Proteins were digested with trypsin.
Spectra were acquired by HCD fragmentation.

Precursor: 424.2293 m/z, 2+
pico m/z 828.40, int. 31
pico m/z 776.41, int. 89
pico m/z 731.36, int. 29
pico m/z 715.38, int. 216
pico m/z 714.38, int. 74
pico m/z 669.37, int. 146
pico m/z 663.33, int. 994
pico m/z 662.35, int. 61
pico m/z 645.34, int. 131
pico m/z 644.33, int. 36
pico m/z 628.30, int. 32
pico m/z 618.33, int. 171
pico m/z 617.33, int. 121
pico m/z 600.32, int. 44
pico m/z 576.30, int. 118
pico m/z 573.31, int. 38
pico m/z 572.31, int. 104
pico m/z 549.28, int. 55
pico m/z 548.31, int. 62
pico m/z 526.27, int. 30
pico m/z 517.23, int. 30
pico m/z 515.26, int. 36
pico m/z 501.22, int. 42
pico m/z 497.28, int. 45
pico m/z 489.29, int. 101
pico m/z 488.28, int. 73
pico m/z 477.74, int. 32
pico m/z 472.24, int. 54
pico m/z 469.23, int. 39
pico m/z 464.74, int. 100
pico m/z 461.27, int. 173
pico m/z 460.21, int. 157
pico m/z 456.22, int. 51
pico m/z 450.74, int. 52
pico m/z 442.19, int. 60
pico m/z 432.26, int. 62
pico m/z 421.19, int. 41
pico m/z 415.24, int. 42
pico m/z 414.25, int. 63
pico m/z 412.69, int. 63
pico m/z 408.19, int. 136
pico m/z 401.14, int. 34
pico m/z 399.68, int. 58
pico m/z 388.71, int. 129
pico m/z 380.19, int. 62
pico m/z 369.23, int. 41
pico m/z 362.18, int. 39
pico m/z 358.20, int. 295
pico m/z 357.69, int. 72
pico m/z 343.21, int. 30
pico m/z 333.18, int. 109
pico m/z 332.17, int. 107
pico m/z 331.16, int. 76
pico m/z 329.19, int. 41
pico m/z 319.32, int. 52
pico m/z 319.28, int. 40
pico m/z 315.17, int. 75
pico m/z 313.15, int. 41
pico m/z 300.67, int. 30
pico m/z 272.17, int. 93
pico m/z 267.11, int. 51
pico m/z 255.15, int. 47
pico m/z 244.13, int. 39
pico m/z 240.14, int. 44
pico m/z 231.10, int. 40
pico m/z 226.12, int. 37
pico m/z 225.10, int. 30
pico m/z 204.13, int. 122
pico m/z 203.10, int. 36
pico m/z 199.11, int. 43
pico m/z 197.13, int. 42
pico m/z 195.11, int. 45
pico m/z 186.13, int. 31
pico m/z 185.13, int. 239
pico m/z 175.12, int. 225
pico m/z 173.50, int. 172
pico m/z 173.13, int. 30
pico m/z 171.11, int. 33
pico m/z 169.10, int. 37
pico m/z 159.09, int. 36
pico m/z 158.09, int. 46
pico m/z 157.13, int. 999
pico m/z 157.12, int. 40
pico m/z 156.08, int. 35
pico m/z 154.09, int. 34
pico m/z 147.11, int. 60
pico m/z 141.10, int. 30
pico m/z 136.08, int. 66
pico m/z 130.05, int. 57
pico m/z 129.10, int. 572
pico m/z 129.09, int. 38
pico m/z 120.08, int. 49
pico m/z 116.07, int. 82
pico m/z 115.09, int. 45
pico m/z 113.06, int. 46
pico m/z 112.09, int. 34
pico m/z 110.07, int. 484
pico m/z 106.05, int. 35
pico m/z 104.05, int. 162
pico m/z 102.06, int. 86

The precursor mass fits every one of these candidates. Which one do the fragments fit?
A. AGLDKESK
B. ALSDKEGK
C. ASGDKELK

Option B. Ion matches (b and y): 3 for A, 11 for B and 3 for C.

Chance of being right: 0.99
Assignments:
147.11 → y1
204.13 → y2
333.18 → y3
461.27 → y4
576.30 → y5
663.33 → y6
332.17 → y6^2
776.41 → y7
388.71 → y7^2
185.13 → b2
644.33 → b6
129.10 → y1-H2O
186.13 → y2-H2O
315.17 → y3-H2O
380.19 → y7-NH3^2
157.13 → a2
313.15 → int(SDK-H2O)
331.16 → int(SDK)
460.21 → int(SDKE)
102.06 → immonium E